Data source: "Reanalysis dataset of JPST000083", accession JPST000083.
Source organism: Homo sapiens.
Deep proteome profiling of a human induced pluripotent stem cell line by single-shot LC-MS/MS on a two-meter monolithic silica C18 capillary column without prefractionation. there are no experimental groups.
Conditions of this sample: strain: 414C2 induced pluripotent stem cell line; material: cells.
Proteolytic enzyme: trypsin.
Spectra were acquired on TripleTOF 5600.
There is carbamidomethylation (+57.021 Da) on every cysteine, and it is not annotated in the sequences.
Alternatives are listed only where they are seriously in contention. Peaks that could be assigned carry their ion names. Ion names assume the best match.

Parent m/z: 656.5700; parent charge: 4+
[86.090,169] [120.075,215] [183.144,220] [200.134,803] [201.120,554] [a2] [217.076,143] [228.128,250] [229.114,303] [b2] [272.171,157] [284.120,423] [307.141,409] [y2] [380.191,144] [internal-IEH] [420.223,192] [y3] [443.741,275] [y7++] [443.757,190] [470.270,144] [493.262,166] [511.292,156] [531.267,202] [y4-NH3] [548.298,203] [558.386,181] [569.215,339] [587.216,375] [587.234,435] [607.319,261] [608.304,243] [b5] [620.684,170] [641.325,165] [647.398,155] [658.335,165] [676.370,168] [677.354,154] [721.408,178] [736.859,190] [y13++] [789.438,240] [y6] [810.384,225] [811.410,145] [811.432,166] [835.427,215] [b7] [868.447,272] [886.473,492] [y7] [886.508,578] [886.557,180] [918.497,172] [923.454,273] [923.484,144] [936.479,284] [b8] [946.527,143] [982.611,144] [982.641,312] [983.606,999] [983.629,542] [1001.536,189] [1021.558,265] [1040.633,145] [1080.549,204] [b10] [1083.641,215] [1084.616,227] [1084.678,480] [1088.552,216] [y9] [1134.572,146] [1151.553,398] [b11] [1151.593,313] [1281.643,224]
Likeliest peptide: DIIEHLNTSGAPADTSDPLQQICK (0.90)
Mods: only the fixed ones; Precursor mass error: -3.3 ppm; Share of listed intensity explained: 27%; Backbone bonds with an ion: 11 of 23; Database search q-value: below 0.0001; Protein's organism: Homo sapiens; Neutral mass: 2622.251 Da; Stretches of unproven order: D1-I2, I3-H5, L6-N7, S9-G10, P12-T15, S16-D17, L19-Q21, C23-K24